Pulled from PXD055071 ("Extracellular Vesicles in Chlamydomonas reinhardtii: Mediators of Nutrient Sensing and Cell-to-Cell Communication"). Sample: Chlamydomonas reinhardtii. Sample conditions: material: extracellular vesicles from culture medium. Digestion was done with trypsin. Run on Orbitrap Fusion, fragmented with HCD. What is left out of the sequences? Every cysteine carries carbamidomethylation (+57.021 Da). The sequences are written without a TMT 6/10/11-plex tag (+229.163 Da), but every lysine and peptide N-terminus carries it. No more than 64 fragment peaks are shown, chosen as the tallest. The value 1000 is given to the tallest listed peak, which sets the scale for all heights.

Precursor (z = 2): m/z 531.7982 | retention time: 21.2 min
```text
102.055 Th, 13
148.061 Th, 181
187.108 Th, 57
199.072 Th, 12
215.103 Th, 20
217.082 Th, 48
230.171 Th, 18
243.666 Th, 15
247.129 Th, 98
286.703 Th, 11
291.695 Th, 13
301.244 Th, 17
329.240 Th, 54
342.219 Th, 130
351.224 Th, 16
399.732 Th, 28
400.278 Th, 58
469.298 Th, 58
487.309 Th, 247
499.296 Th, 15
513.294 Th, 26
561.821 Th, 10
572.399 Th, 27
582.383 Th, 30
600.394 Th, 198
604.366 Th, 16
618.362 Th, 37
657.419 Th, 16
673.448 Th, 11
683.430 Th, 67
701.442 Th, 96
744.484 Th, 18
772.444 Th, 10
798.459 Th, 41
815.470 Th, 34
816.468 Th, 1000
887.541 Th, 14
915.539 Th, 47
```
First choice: VASLTDVE (secure, 99%)
Modifications: only the fixed ones | Precursor error: +1.0 ppm | Bond coverage: 7 of 7 | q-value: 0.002 | Cleavage: one end was not made by the enzyme
Ion assignments: 148.061 -> y1, 247.129 -> y2, 329.240 -> b1, 400.278 -> b2, 487.309 -> b3, 600.394 -> b4, 701.442 -> b5, 816.468 -> b6, 915.539 -> b7, 469.298 -> b3-18, 582.383 -> b4-18, 683.430 -> b5-18, 798.459 -> b6-18, 301.244 -> a1, 572.399 -> a4, 673.448 -> a5, 887.541 -> a7, 187.108 -> internal DV-28, 199.072 -> internal TD-18, 215.103 -> internal DV, 217.082 -> internal TD, 102.055 -> E immonium, 230.171 -> cleaved tag